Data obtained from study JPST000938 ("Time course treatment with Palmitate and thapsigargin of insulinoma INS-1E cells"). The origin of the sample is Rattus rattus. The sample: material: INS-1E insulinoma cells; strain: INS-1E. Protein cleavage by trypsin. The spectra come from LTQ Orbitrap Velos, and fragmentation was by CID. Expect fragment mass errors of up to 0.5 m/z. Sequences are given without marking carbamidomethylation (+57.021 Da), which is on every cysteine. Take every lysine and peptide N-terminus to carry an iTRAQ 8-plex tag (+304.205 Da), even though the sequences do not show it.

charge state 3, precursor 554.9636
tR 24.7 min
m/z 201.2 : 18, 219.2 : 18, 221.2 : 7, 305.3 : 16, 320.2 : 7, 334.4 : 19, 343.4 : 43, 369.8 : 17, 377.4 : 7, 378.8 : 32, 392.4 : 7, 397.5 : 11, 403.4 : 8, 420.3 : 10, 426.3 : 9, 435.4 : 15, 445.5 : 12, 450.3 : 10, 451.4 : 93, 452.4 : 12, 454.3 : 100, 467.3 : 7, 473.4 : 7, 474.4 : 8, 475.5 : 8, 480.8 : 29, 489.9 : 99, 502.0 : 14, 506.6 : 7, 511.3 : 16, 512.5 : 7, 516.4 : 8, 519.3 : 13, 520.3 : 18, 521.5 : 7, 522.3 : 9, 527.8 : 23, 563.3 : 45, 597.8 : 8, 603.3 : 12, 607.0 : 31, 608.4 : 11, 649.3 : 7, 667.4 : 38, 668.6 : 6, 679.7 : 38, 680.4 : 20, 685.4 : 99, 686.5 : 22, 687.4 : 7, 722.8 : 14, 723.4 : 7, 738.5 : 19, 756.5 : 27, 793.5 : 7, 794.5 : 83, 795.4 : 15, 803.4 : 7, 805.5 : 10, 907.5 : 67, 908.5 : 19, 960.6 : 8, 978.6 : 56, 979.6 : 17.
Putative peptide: STDADLAM[Oxidation]SK
Confidence in the match: very strong, 99%
Close rivals: none found
Calculated mass: 1661.8756 Da
Matched intensity: 70%
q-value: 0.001
Source protein: Bridging integrator 3 (Bin3, Q68FW8)
Protein positions: 48-57
Fragment matches:
| m/z | ion |
|---|---|
| 451.4 | y1 |
| 685.4 | y3 |
| 343.4 | y3^2+ |
| 756.5 | y4 |
| 378.8 | y4^2+ |
| 435.4 | y5^2+ |
| 392.4 | b1 |
| 608.4 | b3 |
| 794.5 | b5 |
| 907.5 | b6 |
| 454.3 | b6^2+ |
| 978.6 | b7 |
| 489.9 | b7^2+ |
| 563.3 | b8^2+ |
| 607.0 | b9^2+ |
| 667.4 | y3-H2O |
| 738.5 | y4-H2O |
| 445.5 | b6-H2O^2+ |
| 960.6 | b7-H2O |
| 480.8 | b7-H2O^2+ |
| 597.8 | b9-H2O^2+ |
| 452.4 | y1 iso1 |
| 668.6 | y3-H2O iso1 |
| 686.5 | y3 iso1 |
| 795.4 | b5 iso1 |
| 908.5 | b6 iso1 |
| 979.6 | b7 iso1 |